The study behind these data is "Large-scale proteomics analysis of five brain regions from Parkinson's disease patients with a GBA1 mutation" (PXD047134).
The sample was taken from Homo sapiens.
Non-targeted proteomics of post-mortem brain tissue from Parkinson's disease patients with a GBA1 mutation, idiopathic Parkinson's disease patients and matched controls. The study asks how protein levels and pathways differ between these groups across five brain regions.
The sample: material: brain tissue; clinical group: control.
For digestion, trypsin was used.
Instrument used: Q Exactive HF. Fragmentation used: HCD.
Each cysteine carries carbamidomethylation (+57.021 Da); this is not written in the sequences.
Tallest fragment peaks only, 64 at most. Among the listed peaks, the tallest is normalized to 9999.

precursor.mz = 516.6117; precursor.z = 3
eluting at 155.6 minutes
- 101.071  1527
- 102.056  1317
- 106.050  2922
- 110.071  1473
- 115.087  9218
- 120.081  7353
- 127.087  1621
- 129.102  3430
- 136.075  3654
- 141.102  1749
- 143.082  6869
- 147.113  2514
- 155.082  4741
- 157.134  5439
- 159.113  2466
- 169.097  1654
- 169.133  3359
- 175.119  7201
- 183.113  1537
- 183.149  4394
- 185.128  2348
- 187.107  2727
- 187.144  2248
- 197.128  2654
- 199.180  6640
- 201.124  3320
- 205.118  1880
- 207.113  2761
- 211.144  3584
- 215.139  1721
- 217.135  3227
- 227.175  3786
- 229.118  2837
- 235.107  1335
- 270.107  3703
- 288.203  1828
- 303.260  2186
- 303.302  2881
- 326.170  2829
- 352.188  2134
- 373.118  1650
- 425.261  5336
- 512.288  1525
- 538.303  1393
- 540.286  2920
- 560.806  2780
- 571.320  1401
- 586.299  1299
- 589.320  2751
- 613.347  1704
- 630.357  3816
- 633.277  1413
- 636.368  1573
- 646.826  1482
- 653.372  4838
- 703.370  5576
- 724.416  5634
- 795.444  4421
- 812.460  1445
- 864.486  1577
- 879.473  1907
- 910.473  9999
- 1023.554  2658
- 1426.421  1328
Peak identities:
175.119 → y1
288.203 → y2
425.261 → y3
540.286 → y4
653.372 → y5
724.416 → y6
795.444 → y7
910.473 → y8
1023.554 → y9
512.288 → y9++
560.806 → y10++
589.320 → y11++
646.826 → y12++
703.370 → y13++
143.082 → b2
115.087 → a2
270.107 → internal-DGP
326.170 → internal-PLD
110.071 → imm. H
Candidates, best first:
1) AALDGPLDAALDHLR (99%)
PTMs: none
Chemical formula: C67H110N20O22
Theoretical neutral mass: 1546.8104 Da
Backbone bonds with an ion: 13 of 14
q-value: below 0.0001
Protein match: Kinesin-like protein KIF1A (KIF1A, Q12756)
Organism: Homo sapiens
Neutral mass: 1546.813 Da